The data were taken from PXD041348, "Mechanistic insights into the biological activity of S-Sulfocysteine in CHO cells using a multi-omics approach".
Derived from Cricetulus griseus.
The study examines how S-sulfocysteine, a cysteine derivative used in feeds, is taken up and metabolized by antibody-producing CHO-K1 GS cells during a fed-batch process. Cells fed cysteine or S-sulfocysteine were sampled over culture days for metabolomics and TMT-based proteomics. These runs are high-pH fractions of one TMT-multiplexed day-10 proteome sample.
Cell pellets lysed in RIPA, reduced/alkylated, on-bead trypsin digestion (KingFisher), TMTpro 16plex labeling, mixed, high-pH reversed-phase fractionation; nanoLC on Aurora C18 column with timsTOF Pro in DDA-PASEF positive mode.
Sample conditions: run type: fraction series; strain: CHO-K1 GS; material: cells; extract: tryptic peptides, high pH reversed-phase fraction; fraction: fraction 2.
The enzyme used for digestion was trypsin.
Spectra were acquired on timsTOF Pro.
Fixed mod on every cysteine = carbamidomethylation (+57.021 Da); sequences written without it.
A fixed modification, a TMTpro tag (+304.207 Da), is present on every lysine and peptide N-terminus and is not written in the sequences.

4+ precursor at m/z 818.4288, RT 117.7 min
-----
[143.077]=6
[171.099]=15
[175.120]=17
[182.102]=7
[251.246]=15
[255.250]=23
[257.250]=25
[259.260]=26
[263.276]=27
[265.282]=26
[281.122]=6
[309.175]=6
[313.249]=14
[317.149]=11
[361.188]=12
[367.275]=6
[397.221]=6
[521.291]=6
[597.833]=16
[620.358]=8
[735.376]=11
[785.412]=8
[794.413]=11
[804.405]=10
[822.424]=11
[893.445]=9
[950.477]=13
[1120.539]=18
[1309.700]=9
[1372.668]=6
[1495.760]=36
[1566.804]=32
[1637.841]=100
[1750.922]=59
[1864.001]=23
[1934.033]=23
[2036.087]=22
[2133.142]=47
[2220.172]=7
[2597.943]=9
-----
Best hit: DTVDSAGTSPTALLAAGEDAGAARPGAGTPLR, 99%
Calculated mass: 3269.6813 Da; Error: +1.5 ppm; Explained intensity: 61%; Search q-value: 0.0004; Taxon: Cricetulus griseus; Measured neutral mass: 3269.686 Da; Order not fixed by the main ion series: D1-T2, T11-A12, G17-E18, A20-L31
Peak assignments: 175.120 -> y1; 521.291 -> b2; 597.833 -> y13 2+; 620.358 -> b3; 735.376 -> b4; 804.405 -> b5-H2O; 822.424 -> b5; 893.445 -> b6; 950.477 -> b7; 1120.539 -> b9-H2O; 1309.700 -> y14; 1495.760 -> y16; 1566.804 -> y17; 1637.841 -> y18; 1750.922 -> y19; 1864.001 -> y20; 2036.087 -> y22; 2133.142 -> y23; 2220.172 -> y24